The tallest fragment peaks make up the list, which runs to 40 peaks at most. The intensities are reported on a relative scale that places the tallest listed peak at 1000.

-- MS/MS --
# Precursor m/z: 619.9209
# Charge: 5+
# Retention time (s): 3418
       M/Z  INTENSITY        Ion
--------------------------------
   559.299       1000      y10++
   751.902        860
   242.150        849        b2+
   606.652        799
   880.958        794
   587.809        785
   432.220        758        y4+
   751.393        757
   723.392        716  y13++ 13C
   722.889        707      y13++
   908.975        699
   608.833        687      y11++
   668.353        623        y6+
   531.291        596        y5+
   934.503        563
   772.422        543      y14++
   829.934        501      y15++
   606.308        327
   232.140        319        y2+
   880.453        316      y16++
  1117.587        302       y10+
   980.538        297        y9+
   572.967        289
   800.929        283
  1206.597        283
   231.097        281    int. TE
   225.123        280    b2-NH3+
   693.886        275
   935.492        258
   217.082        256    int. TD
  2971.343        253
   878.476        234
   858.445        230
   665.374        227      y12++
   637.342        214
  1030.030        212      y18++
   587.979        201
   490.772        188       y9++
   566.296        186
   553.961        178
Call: LQVEHTVTEE[Carbamidomethyl]ITDVDLVHAQIHVAEGR
Certainty: 30%
Next best: LQVEHTVTEEITD[Carbamidomethyl]VDLVHAQIHVAEGR, probability 20%; LQVEH[Carbamidomethyl]TVTEEITDVDLVHAQIHVAEGR, probability 10%; LQVEHTVTEEITDVD[Carbamidomethyl]LVHAQIHVAEGR, probability 5%
Positional isomers that this scan does not fully resolve.
Precursor neutral mass: 3094.568 Da

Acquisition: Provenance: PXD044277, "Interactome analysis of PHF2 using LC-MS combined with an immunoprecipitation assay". Species of origin: Homo sapiens. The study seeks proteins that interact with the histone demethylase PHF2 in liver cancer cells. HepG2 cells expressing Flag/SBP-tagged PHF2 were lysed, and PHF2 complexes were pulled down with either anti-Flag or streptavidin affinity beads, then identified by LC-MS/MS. Experimental condition: strain: HepG2; material: cells; genotype: overexpression of Flag/SBP-tagged PHF2; extract: streptavidin affinity pull-down; treatment: bait: Flag/SBP-PHF2. Proteins were proteolysed with trypsin. Acquired on Q Exactive with HCD.